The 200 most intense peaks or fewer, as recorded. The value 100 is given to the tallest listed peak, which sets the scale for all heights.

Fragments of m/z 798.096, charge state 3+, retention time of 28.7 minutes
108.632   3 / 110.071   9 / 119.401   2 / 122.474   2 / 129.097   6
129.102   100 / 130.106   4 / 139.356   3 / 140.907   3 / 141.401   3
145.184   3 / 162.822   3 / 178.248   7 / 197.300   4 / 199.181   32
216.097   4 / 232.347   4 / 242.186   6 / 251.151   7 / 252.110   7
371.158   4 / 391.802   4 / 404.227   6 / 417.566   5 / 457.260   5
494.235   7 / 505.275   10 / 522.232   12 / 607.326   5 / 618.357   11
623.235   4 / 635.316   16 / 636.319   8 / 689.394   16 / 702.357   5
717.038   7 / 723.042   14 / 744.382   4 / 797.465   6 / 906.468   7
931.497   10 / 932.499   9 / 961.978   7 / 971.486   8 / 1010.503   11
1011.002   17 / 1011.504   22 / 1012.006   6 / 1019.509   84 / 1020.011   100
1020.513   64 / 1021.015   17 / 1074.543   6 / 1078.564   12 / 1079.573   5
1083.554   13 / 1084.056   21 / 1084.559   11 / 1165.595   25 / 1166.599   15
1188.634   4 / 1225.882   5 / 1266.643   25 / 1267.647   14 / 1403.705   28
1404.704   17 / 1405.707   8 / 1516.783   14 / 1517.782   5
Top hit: LIKPETGHIHTSFNQALTATGR, 0.99
Modifications: none | Matched intensity: 75% | Backbone bonds with an ion: 13 of 21 | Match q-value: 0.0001 | Taxon: Prevotella intermedia | Order not shown by the fragments: P4-E5, T6-H8, N14-Q15, A19-R22
Fragment matches: 110.071 H immonium, 199.181 a2, 242.186 int IK, 251.151 int HI, 404.227 y4, 505.275 y5, 522.232 int PETGH, 618.357 y6, 635.316 int PETGHI, 636.319 int PETGHI isotope, 689.394 y7, 702.357 y13++, 906.468 y17++, 931.497 y9, 932.499 y9 isotope, 961.978 y18-H2O++, 1010.503 y19-H2O++, 1011.002 y19-NH3++, 1011.504 y19-NH3++ isotope, 1012.006 y19-NH3++ 2nd isotope, 1019.509 y19++, 1020.011 y19++ isotope, 1020.513 y19++ 2nd isotope, 1021.015 y19++ 3rd isotope, 1074.543 y20-H2O++, 1078.564 y10, 1079.573 y10 isotope, 1083.554 y20++, 1084.056 y20++ isotope, 1084.559 y20++ 2nd isotope, 1165.595 y11, 1166.599 y11 isotope, 1266.643 y12, 1267.647 y12 isotope, 1403.705 y13, 1404.704 y13 isotope, 1405.707 y13 2nd isotope, 1516.783 y14, 1517.782 y14 isotope

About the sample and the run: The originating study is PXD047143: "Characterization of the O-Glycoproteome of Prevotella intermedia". The sample originates from Prevotella intermedia ATCC 25611 = DSM 20706. The sample: strain: ATCC 25611. Protease for the digest: trypsin. Instrument for these spectra: Orbitrap Fusion Lumos.